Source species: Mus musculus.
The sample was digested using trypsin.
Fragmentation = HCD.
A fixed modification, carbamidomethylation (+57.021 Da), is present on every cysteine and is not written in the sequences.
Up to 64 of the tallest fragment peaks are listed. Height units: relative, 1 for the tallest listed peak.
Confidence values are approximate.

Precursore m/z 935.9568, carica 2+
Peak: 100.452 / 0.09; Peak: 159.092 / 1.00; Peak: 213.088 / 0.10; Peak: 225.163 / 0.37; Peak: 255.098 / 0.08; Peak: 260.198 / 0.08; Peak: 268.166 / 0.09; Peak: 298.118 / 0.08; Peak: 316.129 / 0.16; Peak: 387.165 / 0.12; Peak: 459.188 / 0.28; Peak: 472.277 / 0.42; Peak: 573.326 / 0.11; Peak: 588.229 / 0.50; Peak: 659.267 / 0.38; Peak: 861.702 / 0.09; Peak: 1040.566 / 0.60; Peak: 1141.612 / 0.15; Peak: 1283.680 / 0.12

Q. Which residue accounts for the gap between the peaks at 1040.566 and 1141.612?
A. Observed difference: 101.046. Matching residue: threonine (T). Residue mass: 101.048.

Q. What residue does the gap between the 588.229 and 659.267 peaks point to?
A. gap=71.038; residue=alanine (A); residue mass=71.037

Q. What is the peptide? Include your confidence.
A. (+42.01)-TEWEAATPAVAETPDIK, confident, 99%

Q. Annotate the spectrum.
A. 159.092 imm. W, 1040.566 y10, 588.229 b4, 472.277 y4, 659.267 b5, 459.188 b3, 316.129 int. EW, 1141.612 y11, 1283.680 y13, 387.165 int. WEA, 573.326 y5, 213.088 int. PD, 268.166 int. PAV, 260.198 y2, 255.098 b2-H2O, 298.118 int. EW-H2O

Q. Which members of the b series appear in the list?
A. b3, b4 and b5.

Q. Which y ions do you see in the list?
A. y2, y4, y5, y10, y11 and y13.

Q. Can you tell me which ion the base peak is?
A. The peak at m/z 159.092 belongs to imm. W, i.e. the immonium ion of tryptophan.